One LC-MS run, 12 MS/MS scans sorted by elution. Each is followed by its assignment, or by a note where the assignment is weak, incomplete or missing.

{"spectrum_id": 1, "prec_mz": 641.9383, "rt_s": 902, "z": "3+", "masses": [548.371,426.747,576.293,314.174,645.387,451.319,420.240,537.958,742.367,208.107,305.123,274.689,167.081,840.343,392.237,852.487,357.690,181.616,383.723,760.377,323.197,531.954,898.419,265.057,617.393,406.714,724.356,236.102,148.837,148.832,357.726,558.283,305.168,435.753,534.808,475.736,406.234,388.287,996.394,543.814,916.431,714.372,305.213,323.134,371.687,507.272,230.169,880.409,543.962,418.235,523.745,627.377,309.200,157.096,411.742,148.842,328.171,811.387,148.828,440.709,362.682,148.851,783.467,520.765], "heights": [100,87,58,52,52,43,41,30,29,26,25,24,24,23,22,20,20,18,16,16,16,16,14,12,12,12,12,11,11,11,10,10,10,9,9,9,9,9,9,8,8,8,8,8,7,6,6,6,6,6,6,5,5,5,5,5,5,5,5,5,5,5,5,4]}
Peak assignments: 451.319: y1 +K(+304.21), 548.371: y2 +P, 274.689: y2++, 406.714: y4++ +PS(+79.97), 420.240: b1 +(+304.21)-D, 507.272: b2 +S, 617.393: y3-H3PO4, 309.200: y3-H3PO4++, 357.726: y4-H3PO4++, 576.293: b3-H3PO4, 760.377: b5-H3PO4, 840.343: b5-H2O, 305.213: cleaved tag
Top candidate: (+304.21)-DSS(+79.97)PSSS(+79.97)PS(+79.97)PK(+304.21)
Conf.: highly likely, 85%
Could also be: (+304.21)-DSS(+79.97)PSS(+79.97)SPS(+79.97)PK(+304.21), less likely, 10%
Too few site-determining ions to place the modification firmly.
Share of listed intensity explained: 33%
Residues whose order the peaks leave open: S3-S7, P8-S9

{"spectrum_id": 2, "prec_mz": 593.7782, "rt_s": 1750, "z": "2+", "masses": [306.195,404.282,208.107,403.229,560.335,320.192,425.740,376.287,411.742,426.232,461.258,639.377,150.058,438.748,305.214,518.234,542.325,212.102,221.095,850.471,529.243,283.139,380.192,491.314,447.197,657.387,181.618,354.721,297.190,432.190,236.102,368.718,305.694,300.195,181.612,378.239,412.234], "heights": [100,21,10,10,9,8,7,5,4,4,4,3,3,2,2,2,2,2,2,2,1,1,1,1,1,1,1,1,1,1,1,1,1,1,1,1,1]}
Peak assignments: 150.058: y1 +M, 221.095: y2 +A, 432.190: y4 +PN, 529.243: y5 +P, 404.282: b1 +(+304.21)-V, 491.314: b2 +S, 560.335: b3-H3PO4, 657.387: b4-H3PO4, 376.287: a1, 305.214: cleaved tag
Top candidate: (+304.21)-VSS(+79.97)PPNAM
Conf.: almost certain, 99%
Share of listed intensity explained: 21%
Residues whose order the peaks leave open: P5-N6

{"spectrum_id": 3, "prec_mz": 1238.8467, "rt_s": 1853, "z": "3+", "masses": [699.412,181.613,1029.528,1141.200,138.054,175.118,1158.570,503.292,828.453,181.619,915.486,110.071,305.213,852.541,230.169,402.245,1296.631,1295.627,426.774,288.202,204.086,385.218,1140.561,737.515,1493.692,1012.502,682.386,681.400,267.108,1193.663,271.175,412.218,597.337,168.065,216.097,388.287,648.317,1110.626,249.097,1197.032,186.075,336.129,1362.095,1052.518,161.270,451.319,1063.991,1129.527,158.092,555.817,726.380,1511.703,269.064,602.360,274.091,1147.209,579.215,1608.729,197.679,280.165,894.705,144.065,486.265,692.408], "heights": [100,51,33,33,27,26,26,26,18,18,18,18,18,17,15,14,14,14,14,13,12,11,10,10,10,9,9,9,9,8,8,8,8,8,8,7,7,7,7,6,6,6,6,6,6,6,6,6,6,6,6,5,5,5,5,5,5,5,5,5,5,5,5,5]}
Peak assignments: 175.118: y1 +R, 288.202: y2 +I, 402.245: y3 +N, 503.292: y4 +T, 602.360: y5 +V, 699.412: y6 +P, 828.453: y7 +E, 915.486: y8 +S, 1029.528: y9 +N, 1158.570: y10 +E, 1295.627: y11 +H, 648.317: y11++, 737.515: b1 +(+304.21)-K(+304.21), 852.541: b2 +D, 426.774: b2++, 1110.626: b4 +EE, 555.817: b4++, 158.092: y1-NH3, 271.175: y2-NH3, 385.218: y3-NH3, 486.265: y4-NH3, 681.400: y6-H2O, 682.386: y6-NH3, 1012.502: y9-NH3, 1140.561: y10-H2O, 1493.692: y13-H3PO4, 1608.729: y14-H3PO4, 1193.663: b5-H3PO4, 597.337: b5-H3PO4++, 726.380: b7-H3PO4++, 216.097: int. TN, 249.097: int. EH-H2O, 267.108: int. EH, 412.218: int. PVTN, 110.071: imm. H, 305.213: cleaved tag, 1296.631: y11 isotope
Top candidate: (+304.21)-K(+304.21)DEET(+79.97)EES(+79.97)EYDS(+79.97)EHENSEPVTNIR
Conf.: about even, 50%
Could also be: (+304.21)-K(+304.21)DEET(+79.97)EES(+79.97)EY(+79.97)DSEHENSEPVTNIR, less likely, 30%; (+304.21)-K(+304.21)DEET(+79.97)EESEY(+79.97)DS(+79.97)EHENSEPVTNIR, less likely, 15%
Too few site-determining ions to place the modification firmly.

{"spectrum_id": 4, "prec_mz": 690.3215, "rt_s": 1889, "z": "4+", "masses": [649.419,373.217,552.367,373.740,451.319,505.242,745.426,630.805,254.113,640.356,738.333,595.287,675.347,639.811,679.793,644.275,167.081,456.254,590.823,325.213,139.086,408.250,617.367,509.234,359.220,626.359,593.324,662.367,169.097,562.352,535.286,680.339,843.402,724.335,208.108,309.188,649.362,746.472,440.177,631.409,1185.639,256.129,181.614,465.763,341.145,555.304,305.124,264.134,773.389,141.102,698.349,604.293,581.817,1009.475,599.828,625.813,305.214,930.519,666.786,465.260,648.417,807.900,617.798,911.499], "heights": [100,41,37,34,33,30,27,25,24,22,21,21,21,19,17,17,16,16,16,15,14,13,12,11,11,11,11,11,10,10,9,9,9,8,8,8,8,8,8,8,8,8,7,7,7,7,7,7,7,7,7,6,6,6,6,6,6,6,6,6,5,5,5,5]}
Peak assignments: 451.319: y1 +K(+304.21), 552.367: y2 +T, 649.419: y3 +P, 325.213: y3++, 746.472: y4 +P, 373.740: y4++, 843.402: b4, 738.333: b10++, 631.409: y3-H2O, 408.250: y5-H3PO4++, 930.519: y6-H3PO4, 465.763: y6-H3PO4++, 1185.639: y9-H3PO4, 593.324: y9-H3PO4++, 617.367: b3-H3PO4, 309.188: b3-H3PO4++, 745.426: b4-H3PO4, 373.217: b4-H3PO4++, 1009.475: b6-H3PO4, 505.242: b6-H3PO4++, 604.293: b8-H3PO4++, 644.275: b8-H2O++, 639.811: b9-H3PO4++, 679.793: b9-H2O++, 773.389: b12-H3PO4++, 141.102: int. PA-CO, 169.097: int. PA, 256.129: int. PAS, 305.214: cleaved tag
Top candidate: (+304.21)-RSS(+79.97)QPS(+79.97)PTAVPASDS(+79.97)PPTK(+304.21)
Conf.: about even, 60%
Could also be: (+304.21)-RS(+79.97)SQPS(+79.97)PTAVPASDS(+79.97)PPTK(+304.21), less likely, 35%
Too few site-determining ions to place the modification firmly.

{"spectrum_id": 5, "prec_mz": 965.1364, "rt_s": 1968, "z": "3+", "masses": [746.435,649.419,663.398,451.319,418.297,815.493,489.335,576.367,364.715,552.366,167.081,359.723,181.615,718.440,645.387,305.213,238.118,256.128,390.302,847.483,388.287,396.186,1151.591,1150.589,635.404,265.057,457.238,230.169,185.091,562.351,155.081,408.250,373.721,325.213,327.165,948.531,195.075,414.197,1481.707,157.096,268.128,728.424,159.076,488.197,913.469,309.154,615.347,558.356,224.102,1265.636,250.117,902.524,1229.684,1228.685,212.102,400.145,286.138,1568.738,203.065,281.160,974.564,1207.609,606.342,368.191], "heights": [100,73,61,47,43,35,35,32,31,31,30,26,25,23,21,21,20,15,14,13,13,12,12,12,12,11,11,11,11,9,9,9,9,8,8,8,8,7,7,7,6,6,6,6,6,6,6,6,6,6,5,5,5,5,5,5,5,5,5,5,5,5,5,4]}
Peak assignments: 451.319: y1 +K(+304.21), 552.366: y2 +T, 649.419: y3 +P, 325.213: y3++, 913.469: y5 +PS(+79.97), 457.238: y5++, 418.297: b1 +(+304.21)-L, 489.335: b2 +A, 576.367: b3 +S, 663.398: b4 +S, 847.483: b6 +PS, 948.531: b7 +T, 1150.589: b9 +SD, 1207.609: b10 +G, 718.440: y4-H3PO4, 359.723: y4-H3PO4++, 815.493: y5-H3PO4, 408.250: y5-H3PO4++, 902.524: y6-H3PO4, 1228.685: y10-H3PO4, 558.356: b3-H2O, 645.387: b4-H2O, 390.302: a1, 635.404: a4, 155.081: int. PG, 157.096: int. SP-CO, 159.076: int. AS, 167.081: int. SP-H2O, 185.091: int. SP, 203.065: int. SD, 238.118: int. PGT-H2O, 256.128: int. PGT, 265.057: int. PS(+79.97), 268.128: int. PST-H2O, 286.138: int. PST, 327.165: int. PGTA, 414.197: int. PGTAS, 488.197: int. PSTSD, 305.213: cleaved tag, 1151.591: b9 isotope, 1229.684: y10-H3PO4 isotope
Top candidate: (+304.21)-LASSPSTSDGGTDSPGTASPS(+79.97)PTK(+304.21)
Conf.: almost certain, 99%
Share of listed intensity explained: 71%
Residues whose order the peaks leave open: P5-S6, S8-D9, G11-S19, P20-S21

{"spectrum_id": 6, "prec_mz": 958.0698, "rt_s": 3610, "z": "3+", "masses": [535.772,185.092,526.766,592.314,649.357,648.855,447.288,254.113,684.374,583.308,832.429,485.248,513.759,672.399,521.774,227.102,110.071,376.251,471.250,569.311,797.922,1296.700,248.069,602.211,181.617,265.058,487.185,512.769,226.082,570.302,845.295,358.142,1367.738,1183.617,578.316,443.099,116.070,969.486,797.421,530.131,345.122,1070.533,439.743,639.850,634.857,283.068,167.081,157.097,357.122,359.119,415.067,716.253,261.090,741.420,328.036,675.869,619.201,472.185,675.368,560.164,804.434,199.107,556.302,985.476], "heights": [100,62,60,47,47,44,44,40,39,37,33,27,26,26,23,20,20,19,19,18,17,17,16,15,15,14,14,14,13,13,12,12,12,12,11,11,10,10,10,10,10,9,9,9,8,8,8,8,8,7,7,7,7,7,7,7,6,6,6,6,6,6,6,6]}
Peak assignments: 116.070: y1 +P, 283.068: y2 +S(+79.97), 443.099: y3 +C(+57.02), 530.131: y4 +S, 376.251: b1 +(+304.21)-A, 447.288: b2 +A, 672.399: b4 +PQ, 832.429: b5 +C(+57.02), 969.486: b6 +H, 485.248: b6++, 1070.533: b7 +T, 535.772: b7++, 1183.617: b8 +L, 592.314: b8++, 1296.700: b9 +L, 648.855: b9++, 1367.738: b10 +A, 684.374: b10++, 797.421: b12++ +PE, 185.092: y2-H3PO4, 265.058: y2-H2O, 345.122: y3-H3PO4, 526.766: b7-H2O++, 583.308: b8-H2O++, 639.850: b9-H2O++, 675.368: b10-H2O++, 804.434: a5, 199.107: int. PE-CO, 227.102: int. PE, 248.069: int. SC(+57.02), 261.090: int. EM, 328.036: int. C(+57.02)S(+79.97), 358.142: int. PEM, 359.119: int. EDN, 415.067: int. SC(+57.02)S(+79.97), 487.185: int. PEME, 602.211: int. PEMED, 716.253: int. PEMEDN, 110.071: imm. H, 649.357: b9++ isotope, 675.869: b10-H2O++ isotope, 797.922: b12++ isotope
Top candidate: (+304.21)-AAPQC(+57.02)HTLLAPEMEDNEMSC(+57.02)S(+79.97)P
Conf.: almost certain, 98%
Share of listed intensity explained: 76%
Residues whose order the peaks leave open: P3-Q4, P11-E12, M13-M18

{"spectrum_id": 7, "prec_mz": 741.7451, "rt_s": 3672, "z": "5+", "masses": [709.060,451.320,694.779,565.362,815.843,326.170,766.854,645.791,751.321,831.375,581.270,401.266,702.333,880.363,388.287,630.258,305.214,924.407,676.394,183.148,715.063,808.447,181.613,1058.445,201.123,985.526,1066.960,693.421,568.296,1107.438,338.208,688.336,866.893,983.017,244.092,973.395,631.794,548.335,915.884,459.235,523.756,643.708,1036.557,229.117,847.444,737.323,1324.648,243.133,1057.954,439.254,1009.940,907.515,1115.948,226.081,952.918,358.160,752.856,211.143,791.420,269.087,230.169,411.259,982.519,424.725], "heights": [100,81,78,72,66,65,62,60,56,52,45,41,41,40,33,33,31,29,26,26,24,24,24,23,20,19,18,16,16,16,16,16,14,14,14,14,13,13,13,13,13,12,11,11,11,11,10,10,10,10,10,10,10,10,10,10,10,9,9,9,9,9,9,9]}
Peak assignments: 451.320: y1 +K(+304.21), 565.362: y2 +N, 693.421: y3 +Q, 808.447: y4 +D, 907.515: y5 +V, 1036.557: y6 +E, 424.725: b4++, 630.258: b7++ +S(+79.97)ED, 694.779: b8++ +E, 751.321: b9++ +L, 815.843: b10++ +E, 880.363: b11++ +E, 915.884: b12++ +A, 973.395: b13++ +N(+0.98), 1115.948: b16++ +GNN, 548.335: y2-NH3, 676.394: y3-NH3, 791.420: y4-NH3, 459.235: b5-H3PO4++, 523.756: b6-H3PO4++, 581.270: b7-H3PO4++, 645.791: b8-H3PO4++, 702.333: b9-H3PO4++, 766.854: b10-H3PO4++, 831.375: b11-H3PO4++, 866.893: b12-H3PO4++, 924.407: b13-H3PO4++, 952.918: b14-H3PO4++, 1009.940: b15-H3PO4++, 1066.960: b16-H3PO4++, 1107.438: b16-NH3++, 183.148: int. PI-CO, 201.123: int. ID-CO, 211.143: int. PI, 229.117: int. ID, 243.133: int. EL, 244.092: int. DQ, 326.170: int. PID, 358.160: int. DEL, 439.254: int. PIDI, 568.296: int. PIDIE, 305.214: cleaved tag
Top candidate: (+304.21)-EREES(+79.97)EDELEEAN(+0.98)GNNPIDIEVDQNK(+304.21)
Conf.: highly likely, 90%
Share of listed intensity explained: 73%
Residues whose order the peaks leave open: E1-E4, S5-D7, G14-N16, P17-I20

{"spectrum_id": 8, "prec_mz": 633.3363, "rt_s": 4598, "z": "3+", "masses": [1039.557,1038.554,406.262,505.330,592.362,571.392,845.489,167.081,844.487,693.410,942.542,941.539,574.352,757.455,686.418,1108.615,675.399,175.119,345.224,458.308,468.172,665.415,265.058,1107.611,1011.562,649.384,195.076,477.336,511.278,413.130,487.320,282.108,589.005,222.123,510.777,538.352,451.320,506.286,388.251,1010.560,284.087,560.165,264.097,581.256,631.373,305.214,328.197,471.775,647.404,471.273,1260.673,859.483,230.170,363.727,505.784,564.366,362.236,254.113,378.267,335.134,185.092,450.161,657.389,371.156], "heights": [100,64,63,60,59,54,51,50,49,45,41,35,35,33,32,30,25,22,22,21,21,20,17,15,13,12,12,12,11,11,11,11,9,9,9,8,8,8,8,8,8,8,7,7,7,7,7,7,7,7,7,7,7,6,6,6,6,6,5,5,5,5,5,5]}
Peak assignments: 175.119: y1 +R, 345.224: y3 +GL, 458.308: y4 +L, 571.392: y5 +L, 686.418: y6 +D, 757.455: y7 +A, 844.487: y8 +S, 941.539: y9 +P, 471.273: y9++, 406.262: b1 +(+304.21)-T, 505.330: b2 +V, 592.362: b3 +S, 693.410: b4 +T, 328.197: y3-NH3, 1010.560: y10-H3PO4, 505.784: y10-H3PO4++, 1107.611: y11-H3PO4, 487.320: b2-H2O, 574.352: b3-H2O, 675.399: b4-H2O, 859.483: b6-H3PO4, 378.267: a1, 477.336: a2, 564.366: a3, 665.415: a4, 167.081: int. PS-H2O, 185.092: int. PS, 265.058: int. PS(+79.97), 371.156: int. PSAD, 305.214: cleaved tag, 471.775: y9++ isotope, 845.489: y8 isotope, 942.542: y9 isotope
Top candidate: (+304.21)-TVSTPS(+79.97)PSADLLGLR
Conf.: almost certain, 99%
Share of listed intensity explained: 66%
Residues whose order the peaks leave open: P5-S6, G13-L14

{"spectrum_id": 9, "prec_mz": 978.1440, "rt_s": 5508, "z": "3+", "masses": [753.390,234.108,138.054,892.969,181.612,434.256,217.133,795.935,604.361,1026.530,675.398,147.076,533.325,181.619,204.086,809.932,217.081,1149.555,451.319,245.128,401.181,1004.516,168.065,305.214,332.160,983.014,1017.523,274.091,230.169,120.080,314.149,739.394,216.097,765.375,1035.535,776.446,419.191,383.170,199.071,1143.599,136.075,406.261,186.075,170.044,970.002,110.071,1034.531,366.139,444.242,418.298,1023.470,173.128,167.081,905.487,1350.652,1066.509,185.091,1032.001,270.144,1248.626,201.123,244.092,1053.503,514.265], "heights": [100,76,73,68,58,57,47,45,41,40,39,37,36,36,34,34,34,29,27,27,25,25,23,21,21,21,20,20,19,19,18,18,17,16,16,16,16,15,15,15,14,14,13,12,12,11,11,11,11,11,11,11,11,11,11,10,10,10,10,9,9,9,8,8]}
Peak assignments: 147.076: y1 +Q, 234.108: y2 +S, 765.375: y7, 434.256: b1 +(+304.21)-E, 533.325: b2 +V, 604.361: b3 +A, 675.398: b4 +A, 776.446: b5 +T, 905.487: b6 +E, 1034.531: b7 +E, 1149.555: b8 +D, 1248.626: b9 +V, 753.390: b11++ +TR, 809.932: b12++ +L, 216.097: y2-H2O, 217.081: y2-NH3, 892.969: b14-H3PO4++, 1032.001: b16-H2O++, 1035.535: b17-H3PO4++, 406.261: a1, 167.081: int. SP-H2O, 173.128: int. VT-CO, 185.091: int. SP, 201.123: int. VT, 217.133: int. PF-CO, 245.128: int. PF, 314.149: int. SPF-H2O, 332.160: int. SPF, 419.191: int. SPFS, 120.080: imm. F, 305.214: cleaved tag
Top candidate: (+304.21)-EVAATEEDVTRLPS(+79.97)PTSPFSSLSQ
Conf.: highly likely, 95%
Share of listed intensity explained: 56%
Residues whose order the peaks leave open: T10-R11, P13-S17, P18-L22

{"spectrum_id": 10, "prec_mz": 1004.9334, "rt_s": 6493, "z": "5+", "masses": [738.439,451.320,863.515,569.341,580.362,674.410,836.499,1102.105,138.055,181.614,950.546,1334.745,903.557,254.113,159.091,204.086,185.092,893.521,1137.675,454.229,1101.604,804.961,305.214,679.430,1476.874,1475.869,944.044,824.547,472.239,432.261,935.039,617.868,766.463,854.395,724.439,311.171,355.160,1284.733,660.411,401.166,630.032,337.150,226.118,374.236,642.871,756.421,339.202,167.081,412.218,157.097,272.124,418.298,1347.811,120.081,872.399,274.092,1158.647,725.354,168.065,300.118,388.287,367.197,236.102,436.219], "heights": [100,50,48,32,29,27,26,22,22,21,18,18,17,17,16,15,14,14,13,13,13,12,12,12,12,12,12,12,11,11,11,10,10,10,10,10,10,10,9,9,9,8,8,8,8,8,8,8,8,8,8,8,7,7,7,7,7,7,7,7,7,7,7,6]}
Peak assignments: 451.320: y1 +K(+304.21), 580.362: y2 +E, 679.430: y3 +V, 766.463: y4 +S, 863.515: y5 +P, 432.261: y5++, 950.546: y6 +S, 1334.745: y10, 824.547: b2 +(+304.21)-SK(+304.21), 1137.675: b5 +PSE, 569.341: b5++, 617.868: b6++ +P, 1347.811: b7 +I, 674.410: b7++, 1475.869: b8 +Q, 738.439: b8++, 836.499: b10++ +PV, 893.521: b11++ +N, 944.044: b12++ +T, 1101.604: b14++ +WE, 935.039: b12-H2O++, 157.097: int. PS-CO, 167.081: int. PS-H2O, 185.092: int. PS, 226.118: int. QP, 254.113: int. PSS-H2O, 272.124: int. PSS, 311.171: int. PVN, 339.202: int. PIQ, 412.218: int. PVNT, 472.239: int. PSSTV, 159.091: imm. W, 305.214: cleaved tag, 1102.105: b14++ isotope, 1476.874: b8 isotope
Top candidate: (+304.21)-SK(+304.21)PSEPIQPVNTWEISS(+79.97)LPSSTVTSETLPSSLSPSVEK(+304.21) picked at isotope +2
Conf.: less likely, 15%
Could also be: (+304.21)-SK(+304.21)PSEPIQPVNTWEISSLPSSTVTS(+79.97)ETLPSSLSPSVEK(+304.21) picked at isotope +2, less likely, 15%; (+304.21)-SK(+304.21)PSEPIQPVNTWEISSLPS(+79.97)STVTSETLPSSLSPSVEK(+304.21) picked at isotope +2, less likely, 15%; (+304.21)-SK(+304.21)PSEPIQPVNTWEISSLPSS(+79.97)TVTSETLPSSLSPSVEK(+304.21) picked at isotope +2, less likely, 15%; anything else, about even, 40%
Too few site-determining ions to place the modification firmly.

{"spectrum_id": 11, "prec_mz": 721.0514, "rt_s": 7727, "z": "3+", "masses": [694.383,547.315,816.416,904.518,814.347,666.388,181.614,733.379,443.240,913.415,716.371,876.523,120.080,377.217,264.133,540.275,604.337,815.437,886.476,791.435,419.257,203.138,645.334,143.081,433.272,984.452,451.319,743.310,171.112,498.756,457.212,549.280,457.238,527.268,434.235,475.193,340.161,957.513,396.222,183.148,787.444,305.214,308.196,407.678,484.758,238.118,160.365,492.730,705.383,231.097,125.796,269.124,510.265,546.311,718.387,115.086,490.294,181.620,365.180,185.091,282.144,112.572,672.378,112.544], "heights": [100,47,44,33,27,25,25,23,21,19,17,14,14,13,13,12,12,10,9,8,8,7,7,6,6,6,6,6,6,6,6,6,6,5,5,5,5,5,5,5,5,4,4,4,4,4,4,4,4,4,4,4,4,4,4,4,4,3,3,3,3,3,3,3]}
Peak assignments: 203.138: y2 +AL, 433.272: b2 +(+304.21)-GA, 490.294: b3 +G, 547.315: b4 +G, 694.383: b5 +F, 791.435: b6 +P, 904.518: b7 +L, 666.388: a5, 876.523: a7, 269.124: int. PGGG, 308.196: int. PLP, 340.161: int. PGGGA, 475.193: int. PPLS(+79.97), 120.080: imm. F, 305.214: cleaved tag
Top candidate: (+304.21)-GAGGFPLPPLS(+79.97)PGGGAVAAAL
Conf.: highly likely, 85%
Could also be: anything else, less likely, 15%
Share of listed intensity explained: 41%
Residues whose order the peaks leave open: G1-A2, P8-A19, A20-L21

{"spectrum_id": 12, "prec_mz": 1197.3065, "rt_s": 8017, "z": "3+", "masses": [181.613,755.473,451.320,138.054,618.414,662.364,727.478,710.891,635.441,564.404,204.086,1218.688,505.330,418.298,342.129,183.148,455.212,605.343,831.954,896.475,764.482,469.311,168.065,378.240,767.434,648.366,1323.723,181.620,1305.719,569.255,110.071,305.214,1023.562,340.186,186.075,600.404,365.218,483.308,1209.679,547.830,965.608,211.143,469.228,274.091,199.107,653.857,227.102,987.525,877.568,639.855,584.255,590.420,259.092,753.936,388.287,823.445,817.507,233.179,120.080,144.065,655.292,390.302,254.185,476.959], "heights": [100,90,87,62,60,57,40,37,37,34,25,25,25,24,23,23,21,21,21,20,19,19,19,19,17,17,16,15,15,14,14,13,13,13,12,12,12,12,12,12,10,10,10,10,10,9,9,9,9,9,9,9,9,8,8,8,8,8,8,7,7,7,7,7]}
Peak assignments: 451.320: y1 +K(+304.21), 564.404: y2 +I, 635.441: y3 +A, 764.482: y4 +E, 877.568: y5 +L, 1218.688: y8 +PED, 1305.719: y9 +S, 418.298: b1 +(+304.21)-I, 505.330: b2 +S, 618.414: b3 +L, 755.473: b4 +H, 378.240: b4++, 965.608: b6 +PI, 483.308: b6++, 547.830: b7++ +E, 1209.679: b8 +D, 605.343: b8++, 1323.723: b9 +N, 662.364: b9++, 710.891: b10++ +P, 767.434: b11++ +I, 831.954: b12++ +E, 896.475: b13++ +E, 600.404: b3-H2O, 653.857: b9-NH3++, 823.445: b12-NH3++, 987.525: b15-H3PO4++, 390.302: a1, 590.420: a3, 727.478: a4, 183.148: int. PI-CO, 199.107: int. PE-CO, 211.143: int. PI, 227.102: int. PE, 259.092: int. EE, 340.186: int. PIE, 342.129: int. PED, 455.212: int. PIED, 469.228: int. PIEE, 569.255: int. PIEDN, 584.255: int. PEDLE, 655.292: int. PEDLEA, 110.071: imm. H, 305.214: cleaved tag
Top candidate: (+304.21)-ISLHPIEDNPIEEIS(+79.97)VLSPEDLEAIK(+304.21) picked at isotope +1
Conf.: highly likely, 95%
Share of listed intensity explained: 72%
Residues whose order the peaks leave open: P5-I6, I14-L17, P19-D21

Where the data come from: The material is from Homo sapiens. The study asks how inhibition of Aurora kinase B with barasertib changes protein phosphorylation in wild-type and Cdh1 mutant RPE1 cells. Conditions were multiplexed with TMT16 labelling, and phosphopeptides were enriched and analysed; both runs hold the pooled labelled mix. Experimental condition: strain: RPE1; material: cells; tmt mix: wild type and Cdh1 mutant, barasertib and untreated. Digestion was done with trypsin. These are HCD spectra acquired on Orbitrap Eclipse.